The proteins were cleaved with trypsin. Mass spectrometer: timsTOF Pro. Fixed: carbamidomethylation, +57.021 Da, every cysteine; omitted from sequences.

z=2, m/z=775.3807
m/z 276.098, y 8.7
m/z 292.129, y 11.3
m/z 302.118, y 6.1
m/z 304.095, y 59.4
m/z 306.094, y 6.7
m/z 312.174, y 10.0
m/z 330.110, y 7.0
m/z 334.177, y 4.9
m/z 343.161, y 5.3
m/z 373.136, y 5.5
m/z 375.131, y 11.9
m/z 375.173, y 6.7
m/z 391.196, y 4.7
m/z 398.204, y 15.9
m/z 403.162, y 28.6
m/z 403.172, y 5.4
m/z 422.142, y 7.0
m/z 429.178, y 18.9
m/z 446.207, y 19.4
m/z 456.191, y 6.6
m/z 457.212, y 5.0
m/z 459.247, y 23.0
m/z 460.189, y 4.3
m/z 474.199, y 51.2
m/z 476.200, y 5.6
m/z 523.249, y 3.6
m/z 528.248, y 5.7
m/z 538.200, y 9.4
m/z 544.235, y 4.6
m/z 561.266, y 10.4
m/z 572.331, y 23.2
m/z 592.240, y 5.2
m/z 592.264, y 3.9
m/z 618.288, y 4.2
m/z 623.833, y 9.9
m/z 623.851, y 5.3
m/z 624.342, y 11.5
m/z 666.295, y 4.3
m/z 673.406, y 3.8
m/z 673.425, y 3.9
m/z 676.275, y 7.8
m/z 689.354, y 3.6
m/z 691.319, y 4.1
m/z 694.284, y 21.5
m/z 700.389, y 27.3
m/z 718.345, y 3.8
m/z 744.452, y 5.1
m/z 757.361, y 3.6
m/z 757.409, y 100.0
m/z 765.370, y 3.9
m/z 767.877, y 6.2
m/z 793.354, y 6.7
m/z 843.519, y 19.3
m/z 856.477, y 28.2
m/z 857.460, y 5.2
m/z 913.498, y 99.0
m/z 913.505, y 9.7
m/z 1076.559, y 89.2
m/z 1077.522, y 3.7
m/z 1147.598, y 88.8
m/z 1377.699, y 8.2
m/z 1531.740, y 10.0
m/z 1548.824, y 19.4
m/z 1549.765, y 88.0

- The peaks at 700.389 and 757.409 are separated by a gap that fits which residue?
  A gap of 57.020 fits glycine (G), residue mass 57.021.

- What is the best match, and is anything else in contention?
  DGMVAYGVGGALFHR - 99%

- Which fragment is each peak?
  y7 757.409, y9 913.498, y10 1076.559, y11 1147.598, b3 304.095, b5 474.199, b4 403.162, y8 856.477, y6 700.389, y4 572.331, y3 459.247, b7 694.284, a5 446.207, int. AYG 292.129, y2 312.174, y12++ 623.833, a3 276.098, y13 1377.699, b7-H2O 676.275, b8 793.354, b5-H2O 456.191, int. VAY 334.177, int. VAYG 391.196, a7 666.295, y13++ 689.354

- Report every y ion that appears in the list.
  y2, y3, y4, y6, y7, y8, y9, y10, y11, y12 and y13.

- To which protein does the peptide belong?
  TonB-dependent receptor (CCNA_03248, A0A0H3CB68), residues 484 to 498.

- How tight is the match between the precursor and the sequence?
  The deviation from the calculated m/z of 775.3826 is -2.5 ppm.